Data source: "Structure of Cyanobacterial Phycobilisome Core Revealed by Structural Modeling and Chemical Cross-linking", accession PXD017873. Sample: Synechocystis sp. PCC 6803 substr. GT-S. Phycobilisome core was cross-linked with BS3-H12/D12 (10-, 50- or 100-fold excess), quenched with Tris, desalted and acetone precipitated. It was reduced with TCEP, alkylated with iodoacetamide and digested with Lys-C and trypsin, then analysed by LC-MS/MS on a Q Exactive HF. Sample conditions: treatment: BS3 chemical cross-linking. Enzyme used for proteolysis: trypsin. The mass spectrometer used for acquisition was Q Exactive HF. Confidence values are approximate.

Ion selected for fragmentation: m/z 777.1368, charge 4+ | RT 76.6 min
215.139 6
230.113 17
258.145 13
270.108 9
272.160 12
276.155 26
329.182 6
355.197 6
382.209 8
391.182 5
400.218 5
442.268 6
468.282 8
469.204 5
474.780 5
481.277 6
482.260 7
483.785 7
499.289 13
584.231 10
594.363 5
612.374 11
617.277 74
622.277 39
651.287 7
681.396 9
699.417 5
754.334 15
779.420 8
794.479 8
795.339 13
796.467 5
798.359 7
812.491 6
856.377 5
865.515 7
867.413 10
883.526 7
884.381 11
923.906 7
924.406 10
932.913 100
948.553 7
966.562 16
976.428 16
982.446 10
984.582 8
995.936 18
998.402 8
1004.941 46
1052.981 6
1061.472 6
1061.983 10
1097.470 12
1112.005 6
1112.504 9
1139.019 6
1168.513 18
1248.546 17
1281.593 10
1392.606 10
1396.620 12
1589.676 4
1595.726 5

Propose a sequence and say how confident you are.
GLTQVLSLATLGSPGDAQDLADDLHPEDEK
Assignment confidence: 0.99
Other possibilities: none

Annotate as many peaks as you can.
215.139 is int(LT), 230.113 is int(TQ), 258.145 is y2-18, 270.108 is int(PGD), 272.160 is b3, 276.155 is y2, 329.182 is int(TQV), 355.197 is int(LGSP), 382.209 is b4-18, 391.182 is y3, 400.218 is b4, 442.268 is int(LTQV), 469.204 is int(PGDAQ), 481.277 is b5-18, 482.260 is b5-17, 499.289 is b5, 584.231 is int(PGDAQD), 594.363 is b6-18, 612.374 is b6, 617.277 is y5, 622.277 is y17(3+), 651.287 is y18(3+), 681.396 is b7-18, 754.334 is y6, 794.479 is b8-18, 798.359 is y14(2+), 812.491 is b8, 865.515 is b9-18, 867.413 is y7, 883.526 is b9, 884.381 is y16(2+), 923.906 is y17-18(2+), 924.406 is y17-17(2+), 932.913 is y17(2+), 966.562 is b10-18, 976.428 is y18(2+), 982.446 is y8, 984.582 is b10, 995.936 is y19-18(2+), 1004.941 is y19(2+), 1052.981 is y20-17(2+), 1061.472 is y20(2+), 1061.983 is y20(2+) 13C, 1097.470 is y9, 1112.005 is y21(2+), 1112.504 is y21(2+) 13C, 1139.019 is y22-17(2+), 1168.513 is y10, 1281.593 is y11, 1396.620 is y12, 1595.726 is y14

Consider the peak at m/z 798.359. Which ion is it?
Ion: y14(2+). m/z: 798.359. Corresponds to the last 14 residues (AQDLADDLHPEDEK), charge 2+.

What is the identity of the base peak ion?
The ion observed at m/z 932.913 is y17(2+). It represents the last 17 residues (PGDAQDLADDLHPEDEK), charge 2+.

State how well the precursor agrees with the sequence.
Calculated m/z 777.1360 implies an error of +1.0 ppm.

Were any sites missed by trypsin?
None.